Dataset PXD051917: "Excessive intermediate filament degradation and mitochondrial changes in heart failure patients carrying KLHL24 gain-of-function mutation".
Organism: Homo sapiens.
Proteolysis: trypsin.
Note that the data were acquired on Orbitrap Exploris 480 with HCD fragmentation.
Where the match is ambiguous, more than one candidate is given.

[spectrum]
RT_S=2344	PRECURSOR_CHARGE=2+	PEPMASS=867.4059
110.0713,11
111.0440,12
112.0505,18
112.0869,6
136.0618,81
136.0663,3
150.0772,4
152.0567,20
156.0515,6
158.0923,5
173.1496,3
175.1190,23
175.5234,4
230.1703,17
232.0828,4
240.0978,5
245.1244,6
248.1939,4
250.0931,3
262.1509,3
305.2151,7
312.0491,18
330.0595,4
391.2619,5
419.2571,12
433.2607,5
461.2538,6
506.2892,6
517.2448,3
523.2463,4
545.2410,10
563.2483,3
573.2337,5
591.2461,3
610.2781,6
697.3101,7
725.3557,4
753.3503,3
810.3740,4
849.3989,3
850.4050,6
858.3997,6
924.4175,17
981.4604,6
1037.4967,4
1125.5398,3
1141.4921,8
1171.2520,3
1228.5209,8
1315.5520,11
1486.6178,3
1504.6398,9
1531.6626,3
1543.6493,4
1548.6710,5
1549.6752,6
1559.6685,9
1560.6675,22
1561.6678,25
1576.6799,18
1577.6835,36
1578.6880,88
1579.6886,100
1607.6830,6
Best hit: [TMTpro]-NSSC[Carbamidomethyl]GGGISSSSSSR
Probability: 99%
Mods: a TMTpro tag on the N-terminus and carbamidomethylation on C4; Chemical formula: C59[13C]7H113N21[15N]2O29S; Mass error: +0.1 ppm; Share of listed intensity explained: 21%; Source protein: Oxysterol-binding protein-related protein 11 (OSBPL11, Q9BXB4); Location: 31-45
Identified fragments: 175.1190 [y1]; 262.1509 [y2]; 523.2463 [y5]; 610.2781 [y6]; 697.3101 [y7]; 981.4604 [y11]; 1141.4921 [y12]; 1228.5209 [y13]; 1315.5520 [y14]; 419.2571 [b1]; 506.2892 [b2]; 753.3503 [b4]; 810.3740 [b5]; 924.4175 [b7]; 1037.4967 [b8]; 158.0923 [y1-17]; 245.1244 [y2-17]; 391.2619 [a1]; 725.3557 [a4]; 858.3997 [p-18^2]; 112.0869 [imm R-17]; 305.2151 [intact tag]